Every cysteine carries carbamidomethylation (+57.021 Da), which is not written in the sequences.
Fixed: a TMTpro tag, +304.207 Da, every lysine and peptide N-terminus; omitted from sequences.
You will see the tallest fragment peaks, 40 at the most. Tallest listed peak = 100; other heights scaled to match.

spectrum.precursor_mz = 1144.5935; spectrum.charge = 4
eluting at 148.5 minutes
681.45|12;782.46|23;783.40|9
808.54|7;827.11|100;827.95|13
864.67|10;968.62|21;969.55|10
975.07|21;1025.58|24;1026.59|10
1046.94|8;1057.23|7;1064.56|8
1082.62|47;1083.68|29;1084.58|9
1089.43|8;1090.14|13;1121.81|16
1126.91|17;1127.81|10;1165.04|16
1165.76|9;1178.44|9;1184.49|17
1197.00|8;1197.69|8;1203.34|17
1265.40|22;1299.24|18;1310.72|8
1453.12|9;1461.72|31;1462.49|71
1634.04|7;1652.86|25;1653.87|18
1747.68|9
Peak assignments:
681.45 → y3 +DDK
782.46 → y4 +T
968.62 → y5 +W
1025.58 → y6 +G
1082.62 → y7 +G
1461.72 → y21 2+
975.07 → y21 3+
1126.91 → y25 3+
1197.69 → b9
1310.72 → b10 +I
1652.86 → b13 +DNL
827.11 → b13 2+
1634.04 → b25 2+
1064.56 → y7-H2O
783.40 → y4 isotope
969.55 → y5 isotope
1026.59 → y6 isotope
1083.68 → y7 isotope
1653.87 → b13 isotope
Suggested sequence: NSTLSDSGMIDNLPDSPDEVAKELELLGGWTDDK as its M+1 isotope
Confidence: tentative, 60%
Alternative assignments: NSTLSDSGMIDN[Deamidated]LPDSPDEVAKELELLGGWTDDK (speculative, 10%); N[Deamidated]STLSDSGMIDNLPDSPDEVAKELELLGGWTDDK (speculative, 5%)
Observed mass: 4574.345 Da (M+1 peak)

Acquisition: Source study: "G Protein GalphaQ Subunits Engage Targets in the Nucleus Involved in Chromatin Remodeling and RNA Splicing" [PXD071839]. The sample is from Homo sapiens. The sample: strain: HEK293A; material: cells; extract: streptavidin pulldown of biotinylated proteins; multiplexed conditions: Galphaq(Q209L)-TurboID, Galphaq(wild type)-TurboID, TurboID-CaaX control. Proteolysis: trypsin. MS2 spectra: CID, acquired on Orbitrap Fusion. Fragment m/z values are accurate only to about 0.5.